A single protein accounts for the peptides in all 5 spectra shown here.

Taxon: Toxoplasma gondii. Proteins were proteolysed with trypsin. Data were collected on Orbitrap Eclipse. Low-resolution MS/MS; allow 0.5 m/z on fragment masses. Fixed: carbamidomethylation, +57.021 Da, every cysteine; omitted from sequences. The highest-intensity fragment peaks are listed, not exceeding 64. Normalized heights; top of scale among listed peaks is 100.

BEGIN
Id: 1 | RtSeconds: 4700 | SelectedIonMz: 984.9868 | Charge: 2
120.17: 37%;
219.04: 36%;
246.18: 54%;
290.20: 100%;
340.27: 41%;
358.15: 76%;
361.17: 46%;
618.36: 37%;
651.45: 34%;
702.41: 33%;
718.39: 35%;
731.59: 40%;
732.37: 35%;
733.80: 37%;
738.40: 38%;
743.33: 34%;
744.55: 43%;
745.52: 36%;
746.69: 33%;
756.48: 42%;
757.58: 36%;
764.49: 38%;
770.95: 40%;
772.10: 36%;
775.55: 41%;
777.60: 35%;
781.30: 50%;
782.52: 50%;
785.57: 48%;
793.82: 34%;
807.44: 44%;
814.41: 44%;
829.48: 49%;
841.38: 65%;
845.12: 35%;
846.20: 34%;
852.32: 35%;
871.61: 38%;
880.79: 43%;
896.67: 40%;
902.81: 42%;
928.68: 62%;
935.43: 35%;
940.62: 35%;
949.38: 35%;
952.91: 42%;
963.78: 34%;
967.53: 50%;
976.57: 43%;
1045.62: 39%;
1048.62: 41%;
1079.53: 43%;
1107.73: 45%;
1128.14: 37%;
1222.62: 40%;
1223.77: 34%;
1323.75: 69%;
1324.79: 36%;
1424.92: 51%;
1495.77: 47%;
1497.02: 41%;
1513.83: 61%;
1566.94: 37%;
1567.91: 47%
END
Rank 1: FAAIAATTDGFQLAETDAR - confident
Ions assigned: 290.20 is b3; 1323.75 is y12; 246.18 is y2; 1424.92 is y13; 1495.77 is y14; 361.17 is y3; 1107.73 is y10; 775.55 is y7; 1222.62 is y11; 1566.94 is y15; 219.04 is b2; 1324.79 is y12 iso1; 1223.77 is y11 iso1

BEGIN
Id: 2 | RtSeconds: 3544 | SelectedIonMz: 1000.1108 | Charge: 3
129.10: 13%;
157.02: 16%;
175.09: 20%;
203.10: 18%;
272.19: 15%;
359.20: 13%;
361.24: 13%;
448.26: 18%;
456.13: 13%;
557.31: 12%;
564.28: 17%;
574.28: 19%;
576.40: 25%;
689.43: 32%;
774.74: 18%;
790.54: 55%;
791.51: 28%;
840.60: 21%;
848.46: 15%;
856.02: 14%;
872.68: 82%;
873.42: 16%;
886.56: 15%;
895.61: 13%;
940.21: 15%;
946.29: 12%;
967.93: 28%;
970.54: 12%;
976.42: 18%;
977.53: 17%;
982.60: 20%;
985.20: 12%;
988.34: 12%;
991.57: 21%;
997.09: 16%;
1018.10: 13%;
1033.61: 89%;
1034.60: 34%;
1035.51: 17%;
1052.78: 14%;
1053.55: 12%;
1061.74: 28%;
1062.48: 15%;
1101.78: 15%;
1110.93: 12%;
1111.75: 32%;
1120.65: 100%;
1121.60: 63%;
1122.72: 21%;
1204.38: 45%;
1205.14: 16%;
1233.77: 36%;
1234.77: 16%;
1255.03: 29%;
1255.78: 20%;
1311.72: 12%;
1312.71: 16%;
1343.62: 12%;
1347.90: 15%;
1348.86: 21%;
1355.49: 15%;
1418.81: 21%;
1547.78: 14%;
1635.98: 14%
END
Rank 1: SDSSNTGEVEDDKSEANLSGWTLQSGER - confident
Ions assigned: 1120.65 is y10; 1033.61 is y9; 790.54 is y7; 1204.38 is y22 2+; 1233.77 is y11; 1034.60 is y9 iso1; 689.43 is y6; 1255.03 is y23 2+; 1061.74 is y19 2+; 791.51 is y7 iso1; 576.40 is y5; 1418.81 is y13; 175.09 is y1 or a2; 574.28 is b6-H2O; 448.26 is y4; 774.74 is y14 2+; 203.10 is b2; 564.28 is a6; 997.09 is y18 2+; 1234.77 is y11 iso1; 1347.90 is y12; 272.19 is b3-H2O; 1355.49 is y25 2+; 940.21 is b18 2+; 1052.78 is y19-H2O 2+; 1547.78 is y14; 361.24 is y3; 359.20 is b4-H2O; 1311.72 is y24 2+

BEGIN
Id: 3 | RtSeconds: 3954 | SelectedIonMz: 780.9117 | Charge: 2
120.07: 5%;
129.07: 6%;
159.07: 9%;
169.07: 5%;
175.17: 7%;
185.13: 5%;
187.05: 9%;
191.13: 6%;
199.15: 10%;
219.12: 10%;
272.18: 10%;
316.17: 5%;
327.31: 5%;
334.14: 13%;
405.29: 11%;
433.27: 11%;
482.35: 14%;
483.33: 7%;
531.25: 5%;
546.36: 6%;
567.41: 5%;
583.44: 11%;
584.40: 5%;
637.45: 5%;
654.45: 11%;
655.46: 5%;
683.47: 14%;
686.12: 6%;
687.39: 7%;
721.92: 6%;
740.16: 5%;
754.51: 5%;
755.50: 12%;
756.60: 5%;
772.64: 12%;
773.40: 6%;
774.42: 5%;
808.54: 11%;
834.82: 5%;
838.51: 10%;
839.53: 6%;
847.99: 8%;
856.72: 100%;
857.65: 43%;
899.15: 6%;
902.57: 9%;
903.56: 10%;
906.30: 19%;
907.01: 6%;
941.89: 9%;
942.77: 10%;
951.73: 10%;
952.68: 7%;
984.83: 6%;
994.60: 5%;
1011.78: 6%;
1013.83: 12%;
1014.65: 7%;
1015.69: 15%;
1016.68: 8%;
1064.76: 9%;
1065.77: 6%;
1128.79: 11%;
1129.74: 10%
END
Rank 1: M(+15.99)ADVLLM(+15.99)TATPIPR - confident
Ions assigned: 1015.69 is y9; 482.35 is y4; 334.14 is b3; 755.50 is y7; 1128.79 is y10; 405.29 is a4; 583.44 is y5; 654.45 is y6; 433.27 is b4; 219.12 is b2; 272.18 is y2; 1129.74 is y10 iso1; 902.57 is y8; 1016.68 is y9 iso1; 175.17 is y1; 191.13 is a2; 546.36 is b5; 120.07 is a1; 655.46 is y6 iso1; 316.17 is b3-H2O; 584.40 is y5 iso1; 756.60 is y7 iso1; 637.45 is y6-NH3

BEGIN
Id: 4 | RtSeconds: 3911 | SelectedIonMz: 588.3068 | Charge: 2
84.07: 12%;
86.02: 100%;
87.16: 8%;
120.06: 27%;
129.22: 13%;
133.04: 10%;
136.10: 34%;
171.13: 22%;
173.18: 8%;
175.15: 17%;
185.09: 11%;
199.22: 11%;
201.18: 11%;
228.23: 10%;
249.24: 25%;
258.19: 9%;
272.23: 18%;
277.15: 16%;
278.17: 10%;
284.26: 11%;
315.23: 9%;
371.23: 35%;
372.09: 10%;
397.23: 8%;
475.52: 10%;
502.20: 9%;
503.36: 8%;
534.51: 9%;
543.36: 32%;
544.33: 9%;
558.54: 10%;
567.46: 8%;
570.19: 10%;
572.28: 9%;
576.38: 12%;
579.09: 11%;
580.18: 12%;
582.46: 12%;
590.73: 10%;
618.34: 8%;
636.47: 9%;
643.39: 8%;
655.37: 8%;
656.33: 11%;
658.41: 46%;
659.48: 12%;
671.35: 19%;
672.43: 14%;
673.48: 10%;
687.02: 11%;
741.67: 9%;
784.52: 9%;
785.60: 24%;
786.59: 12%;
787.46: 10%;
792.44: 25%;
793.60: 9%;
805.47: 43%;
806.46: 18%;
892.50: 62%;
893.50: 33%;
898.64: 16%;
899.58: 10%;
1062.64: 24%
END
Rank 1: LGLSFDGDVPR - confident
Ions assigned: 892.50 is y8; 658.41 is y6; 805.47 is y7; 371.23 is y3 or b4; 893.50 is y8 iso1; 543.36 is y5; 120.06 is imm. F; 1062.64 is y10; 171.13 is b2; 272.23 is y2; 806.46 is y7 iso1; 175.15 is y1; 659.48 is y6 iso1; 284.26 is b3; 544.33 is y5 iso1

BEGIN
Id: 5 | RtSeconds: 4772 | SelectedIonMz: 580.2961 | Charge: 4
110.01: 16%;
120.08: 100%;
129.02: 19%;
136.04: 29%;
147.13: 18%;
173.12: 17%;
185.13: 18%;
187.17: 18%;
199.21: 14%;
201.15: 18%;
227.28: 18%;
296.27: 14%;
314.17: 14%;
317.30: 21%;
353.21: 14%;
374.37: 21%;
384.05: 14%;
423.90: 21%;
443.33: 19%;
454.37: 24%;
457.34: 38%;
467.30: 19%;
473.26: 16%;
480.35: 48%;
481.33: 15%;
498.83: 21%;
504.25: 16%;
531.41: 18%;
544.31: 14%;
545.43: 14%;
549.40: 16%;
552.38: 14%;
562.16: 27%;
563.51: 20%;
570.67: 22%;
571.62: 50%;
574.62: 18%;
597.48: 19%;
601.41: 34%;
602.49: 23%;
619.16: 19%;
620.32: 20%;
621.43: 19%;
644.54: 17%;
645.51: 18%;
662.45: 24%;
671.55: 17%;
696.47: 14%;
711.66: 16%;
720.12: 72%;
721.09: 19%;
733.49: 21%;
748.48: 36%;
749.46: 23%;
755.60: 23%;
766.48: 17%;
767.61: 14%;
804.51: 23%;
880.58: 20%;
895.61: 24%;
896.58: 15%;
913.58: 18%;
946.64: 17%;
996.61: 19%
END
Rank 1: NPTVHFLAPSEETFFFHAVK - confident
Ions assigned: 120.08 is imm. F; 720.12 is y12 2+; 480.35 is y12 3+; 748.48 is y6; 601.41 is y5; 454.37 is y4; 895.61 is y7; 755.60 is y13 2+; 317.30 is y3; 498.83 is y8 2+; 563.51 is y9 2+; 880.58 is b8; 996.61 is y8; 597.48 is b11 2+; 147.13 is y1; 671.55 is y11 2+; 549.40 is b5; 110.01 is imm. H; 896.58 is y7 iso1; 696.47 is b6

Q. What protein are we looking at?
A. DEAD/DEAH box helicase domain-containing protein (TGME49_208842, S8GUT9).